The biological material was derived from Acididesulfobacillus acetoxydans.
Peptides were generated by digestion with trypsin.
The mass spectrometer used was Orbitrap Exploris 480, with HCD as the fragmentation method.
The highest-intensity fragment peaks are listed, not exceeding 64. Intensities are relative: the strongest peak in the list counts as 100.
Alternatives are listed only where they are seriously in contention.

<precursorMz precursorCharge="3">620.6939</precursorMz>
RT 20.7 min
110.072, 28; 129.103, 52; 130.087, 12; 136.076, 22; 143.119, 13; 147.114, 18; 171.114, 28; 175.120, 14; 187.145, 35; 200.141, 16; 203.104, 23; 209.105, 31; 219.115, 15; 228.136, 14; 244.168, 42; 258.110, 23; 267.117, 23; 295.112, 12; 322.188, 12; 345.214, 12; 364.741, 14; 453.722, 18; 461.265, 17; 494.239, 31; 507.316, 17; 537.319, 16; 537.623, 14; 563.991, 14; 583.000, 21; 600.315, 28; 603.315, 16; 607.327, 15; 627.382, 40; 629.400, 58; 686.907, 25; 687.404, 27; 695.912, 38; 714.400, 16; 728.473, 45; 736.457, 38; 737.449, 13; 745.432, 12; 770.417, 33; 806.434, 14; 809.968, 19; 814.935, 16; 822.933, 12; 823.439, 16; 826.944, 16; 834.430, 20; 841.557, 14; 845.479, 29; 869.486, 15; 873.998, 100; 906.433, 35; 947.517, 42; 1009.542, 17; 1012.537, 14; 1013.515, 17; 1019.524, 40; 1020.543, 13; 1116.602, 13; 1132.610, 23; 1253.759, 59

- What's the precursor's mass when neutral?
  The m/z less the proton mass (1.00728), all multiplied by 3, is 1859.060 Da.

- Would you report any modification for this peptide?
  No reportable modification.

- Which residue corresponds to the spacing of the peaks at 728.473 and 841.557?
  The distance between the peaks is 113.084, which fits the residue mass of leucine or isoleucine (L/I), 113.084.

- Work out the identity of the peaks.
  147.114 is y1 +K | 244.168 is y2 +P | 345.214 is y3 +T | 629.400 is y6 +GKV | 728.473 is y7 +V | 364.741 is y7 2+ | 841.557 is y8 +L | 1253.759 is y12 | 627.382 is y12 2+ | 695.912 is y13 2+ +H | 809.968 is y15 2+ +EV | 845.479 is y16 2+ +A | 563.991 is y16 3+ | 873.998 is y17 2+ +G | 583.000 is y17 3+ | 171.114 is b2 +IG | 607.327 is b6 | 906.433 is b9 +PSD | 453.722 is b9 2+ | 1019.524 is b10 +I | 1132.610 is b11 +L | 129.103 is y1-H2O | 130.087 is y1-NH3 | 686.907 is y13-H2O 2+ | 687.404 is y13-NH3 2+ | 143.119 is a2 | 258.110 is int. GAE | 110.072 is immonium H

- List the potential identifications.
  IGAEVHPSDILVGKVTPK
Match confidence: very high